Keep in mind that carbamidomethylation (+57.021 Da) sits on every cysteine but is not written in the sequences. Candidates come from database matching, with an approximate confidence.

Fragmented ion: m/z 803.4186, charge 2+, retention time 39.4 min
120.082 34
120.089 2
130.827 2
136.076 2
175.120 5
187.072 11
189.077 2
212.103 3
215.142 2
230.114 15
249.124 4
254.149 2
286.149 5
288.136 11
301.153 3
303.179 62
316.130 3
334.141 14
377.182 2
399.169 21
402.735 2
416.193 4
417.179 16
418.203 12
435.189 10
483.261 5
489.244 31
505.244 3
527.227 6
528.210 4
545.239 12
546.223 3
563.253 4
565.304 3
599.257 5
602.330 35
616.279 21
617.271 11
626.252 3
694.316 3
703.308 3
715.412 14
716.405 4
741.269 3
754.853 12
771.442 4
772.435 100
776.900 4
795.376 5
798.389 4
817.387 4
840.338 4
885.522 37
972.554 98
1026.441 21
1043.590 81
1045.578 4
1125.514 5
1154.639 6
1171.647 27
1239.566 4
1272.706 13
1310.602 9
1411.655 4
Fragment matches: {"y1": 175.120, "y2": 303.179, "y3": 418.203, "y4": 489.244, "y5": 602.330, "y6": 715.412, "y7": 772.435, "y8": 885.522, "y9": 972.554, "y10": 1043.590, "y11": 1171.647, "y12": 1272.706, "b2": 187.072, "b3": 334.141, "b4": 435.189, "b5": 563.253, "y2-NH3": 286.149, "b3-H2O": 316.130, "b4-H2O": 417.179, "b5-H2O": 545.239, "b5-NH3": 546.223, "b6-H2O": 616.279, "b7-H2O": 703.308, "TQ-H2O internal": 212.103, "TQ internal": 230.114, "FT internal": 249.124, "TQA internal": 301.153, "FTQ internal": 377.182, "imm(F)": 120.082}
Match: EGFTQASLGLLAN(deam)QR [0.99]
Mods: deamidation on N13 | Formula: C69H112N20O24 | Mass error: +4.2 ppm | Backbone bonds with an ion: 13 of 14 | Source protein: Syndetin (VPS50, Q96JG6) | Position in protein: 148-162 | Taxon: Homo sapiens | Precursor neutral mass: 1604.823 Da

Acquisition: The biological material was derived from Homo sapiens. The digesting enzyme was trypsin. For these spectra the fragmentation method was HCD.